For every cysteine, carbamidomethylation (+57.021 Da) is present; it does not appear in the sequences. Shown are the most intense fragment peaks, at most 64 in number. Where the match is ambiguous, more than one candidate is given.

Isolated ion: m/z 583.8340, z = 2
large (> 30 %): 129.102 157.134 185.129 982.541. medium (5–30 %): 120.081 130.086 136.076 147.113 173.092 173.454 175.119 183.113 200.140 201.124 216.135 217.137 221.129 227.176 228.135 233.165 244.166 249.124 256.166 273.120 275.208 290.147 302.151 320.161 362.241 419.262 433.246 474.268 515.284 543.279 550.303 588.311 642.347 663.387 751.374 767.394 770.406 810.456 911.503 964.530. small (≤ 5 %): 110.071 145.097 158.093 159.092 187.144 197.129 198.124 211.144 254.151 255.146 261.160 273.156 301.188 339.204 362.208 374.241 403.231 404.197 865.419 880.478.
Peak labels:
147.113  y(1) +K
275.208  y(2) +K
362.241  y(3) +S
419.262  y(4) +G
550.303  y(5) +M
663.387  y(6) +L
810.456  y(7) +F
911.503  y(8) +T
982.541  y(9) +A
185.129  b(2) +AI
256.166  b(3) +A
129.102  y(1)-H2O
130.086  y(1)-NH3
964.530  y(9)-H2O
339.204  b(4)-H2O
157.134  a(2)
145.097  int(AT-CO)
173.092  int(AT)
198.124  int(SK-H2O)
216.135  int(SK)
221.129  int(TF-CO)
233.165  int(FL-CO)
249.124  int(TF)
255.146  int(GSK-H2O)
261.160  int(FL)
273.156  int(GSK)
302.151  int(ATF-H2O)
320.161  int(ATF)
362.208  int(TFL)
404.197  int(MGSK)
433.246  int(IATF)
120.081  immonium F
Top hit: AIATFLMGSKK - 0.99
Formula: C53H91N13O14S
Explained intensity: 67%
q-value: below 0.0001
Order not shown by the fragments: A1-I2

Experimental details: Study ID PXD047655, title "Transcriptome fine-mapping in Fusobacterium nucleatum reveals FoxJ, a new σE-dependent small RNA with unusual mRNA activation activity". The sample was taken from Fusobacterium nucleatum subsp. nucleatum ATCC 23726. Sample conditions: strain: ATCC 23726; material: cells; genome: NZ_CP028109.1. Enzyme: trypsin. The spectra come from Orbitrap Fusion, and fragmentation was by HCD.